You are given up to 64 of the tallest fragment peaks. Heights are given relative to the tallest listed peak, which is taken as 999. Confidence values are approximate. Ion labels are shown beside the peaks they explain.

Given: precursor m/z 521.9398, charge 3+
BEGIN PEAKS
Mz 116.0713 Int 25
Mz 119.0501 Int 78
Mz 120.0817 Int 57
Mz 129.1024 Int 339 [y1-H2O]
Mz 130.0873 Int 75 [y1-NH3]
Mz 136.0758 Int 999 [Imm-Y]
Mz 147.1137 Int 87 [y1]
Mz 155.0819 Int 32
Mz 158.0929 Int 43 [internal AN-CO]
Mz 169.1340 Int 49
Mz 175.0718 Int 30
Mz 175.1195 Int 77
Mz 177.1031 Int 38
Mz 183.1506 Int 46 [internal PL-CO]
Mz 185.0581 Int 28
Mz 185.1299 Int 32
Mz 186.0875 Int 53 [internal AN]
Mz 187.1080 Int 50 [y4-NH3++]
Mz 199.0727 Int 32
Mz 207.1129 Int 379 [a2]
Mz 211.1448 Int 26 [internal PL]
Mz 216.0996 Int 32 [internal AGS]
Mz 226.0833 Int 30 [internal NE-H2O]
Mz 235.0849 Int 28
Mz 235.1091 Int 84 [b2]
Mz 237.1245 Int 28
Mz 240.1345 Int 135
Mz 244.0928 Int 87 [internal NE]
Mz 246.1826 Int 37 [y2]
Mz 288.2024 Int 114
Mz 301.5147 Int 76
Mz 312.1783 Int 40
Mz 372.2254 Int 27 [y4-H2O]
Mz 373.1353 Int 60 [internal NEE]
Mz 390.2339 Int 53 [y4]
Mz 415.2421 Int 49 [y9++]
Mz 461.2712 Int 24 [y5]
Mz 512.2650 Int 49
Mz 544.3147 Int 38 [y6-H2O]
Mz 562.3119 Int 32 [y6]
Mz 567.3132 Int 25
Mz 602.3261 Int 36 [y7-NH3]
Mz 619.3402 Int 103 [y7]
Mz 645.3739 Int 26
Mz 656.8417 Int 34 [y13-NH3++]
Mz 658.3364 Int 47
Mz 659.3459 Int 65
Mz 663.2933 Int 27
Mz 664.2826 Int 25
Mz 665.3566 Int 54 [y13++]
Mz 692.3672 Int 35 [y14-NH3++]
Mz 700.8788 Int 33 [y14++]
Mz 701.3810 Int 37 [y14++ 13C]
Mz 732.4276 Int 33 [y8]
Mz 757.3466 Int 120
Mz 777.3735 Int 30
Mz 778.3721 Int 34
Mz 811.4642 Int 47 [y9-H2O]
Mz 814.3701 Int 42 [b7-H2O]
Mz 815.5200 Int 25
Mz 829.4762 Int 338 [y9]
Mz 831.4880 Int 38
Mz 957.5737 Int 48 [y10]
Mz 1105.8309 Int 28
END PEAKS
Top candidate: YANEEKPLGTAGSVK, probability 99%
Modified residues: none
Chemical formula: C68H110N18O24
Theoretical neutral mass: 1562.7940 Da
Precursor error: +2.3 ppm
Explained intensity: 71%
Cleavages seen: 11 of 14
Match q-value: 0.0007

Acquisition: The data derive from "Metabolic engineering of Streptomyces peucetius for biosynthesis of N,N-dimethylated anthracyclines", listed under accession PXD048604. Taxon: Streptomyces peucetius subsp. caesius. Biomass lysed in SDS buffer, chloroform-methanol precipitation, RapiGest, DTT/iodoacetamide, trypsin digestion, StageTip C18 desalting; nanoLC (HSS T3 C18) on Q Exactive HF, positive DDA, MaxQuant LFQ. Proteolysis was carried out with trypsin. How were the spectra acquired? On Q Exactive HF, using HCD.